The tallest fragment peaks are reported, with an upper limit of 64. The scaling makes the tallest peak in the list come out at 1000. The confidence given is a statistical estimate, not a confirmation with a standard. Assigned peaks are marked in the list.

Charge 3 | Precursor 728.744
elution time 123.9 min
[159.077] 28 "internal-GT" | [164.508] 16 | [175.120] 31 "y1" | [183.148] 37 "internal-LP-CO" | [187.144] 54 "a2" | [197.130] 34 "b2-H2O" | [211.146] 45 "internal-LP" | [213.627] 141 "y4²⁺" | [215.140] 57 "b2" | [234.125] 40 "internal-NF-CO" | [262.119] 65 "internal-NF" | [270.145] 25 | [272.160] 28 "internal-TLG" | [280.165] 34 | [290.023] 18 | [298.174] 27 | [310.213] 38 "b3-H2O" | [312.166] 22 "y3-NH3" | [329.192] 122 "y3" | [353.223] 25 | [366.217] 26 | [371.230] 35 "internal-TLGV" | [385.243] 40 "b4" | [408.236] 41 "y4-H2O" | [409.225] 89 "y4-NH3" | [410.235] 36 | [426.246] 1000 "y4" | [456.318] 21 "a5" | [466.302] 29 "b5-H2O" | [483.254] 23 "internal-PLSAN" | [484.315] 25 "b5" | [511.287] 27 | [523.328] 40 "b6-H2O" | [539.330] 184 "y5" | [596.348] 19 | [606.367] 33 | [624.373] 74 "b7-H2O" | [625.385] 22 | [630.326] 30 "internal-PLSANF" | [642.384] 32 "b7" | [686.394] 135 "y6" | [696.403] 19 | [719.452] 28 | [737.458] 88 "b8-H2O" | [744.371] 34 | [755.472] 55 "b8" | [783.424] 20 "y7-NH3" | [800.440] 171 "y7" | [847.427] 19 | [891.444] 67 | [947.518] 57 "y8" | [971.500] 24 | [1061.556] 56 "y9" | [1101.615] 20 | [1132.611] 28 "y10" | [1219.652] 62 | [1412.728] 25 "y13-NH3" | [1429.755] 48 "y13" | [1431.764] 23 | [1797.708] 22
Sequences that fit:
- LTLGVGTLPLSANFNFIPPGR (99%)
Monoisotopic mass: 2183.2103 Da | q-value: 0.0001 | Protein: Chymase (Cma1, P21844) | Location: 122-142 | Species: Mus musculus | Order not fixed by the main ion series: L1-T2, L3-G4, G6-T7, P9-S11, P19-G20

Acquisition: Taxonomy: Mus musculus. For digestion, trypsin was used. Instrument and fragmentation method: Orbitrap Exploris 480, HCD.